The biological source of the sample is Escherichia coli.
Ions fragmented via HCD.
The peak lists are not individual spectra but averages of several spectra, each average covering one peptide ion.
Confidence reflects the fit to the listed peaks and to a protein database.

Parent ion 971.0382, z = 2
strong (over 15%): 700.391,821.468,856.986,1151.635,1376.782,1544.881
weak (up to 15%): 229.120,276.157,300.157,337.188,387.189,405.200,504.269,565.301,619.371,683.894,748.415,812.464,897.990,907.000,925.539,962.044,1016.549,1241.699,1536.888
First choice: VEAPPAPKPEPKPVVEEK
Reliability: 0.99
Elemental formula: C89H145N21O27
Cleavages seen: 11 of 17
Protein: Cell division protein DedD (dedD, P09549)
Species: Escherichia coli
Fragment matches: y15^2 = 821.468; y16^2 = 856.986; y12 = 1376.782; y6 = 700.391; y10 = 1151.635; y14 = 1544.881; y8 = 925.539; b2 = 229.120; b12 = 1241.699; b6 = 565.301; y4 = 504.269; parent-H2O^2 = 962.044; b10 = 1016.549; y3 = 405.200; y15-H2O^2 = 812.464; y3-H2O = 387.189; b3 = 300.157; y2 = 276.157; b15 = 1536.888; b17^2 = 897.990; int APPA = 337.188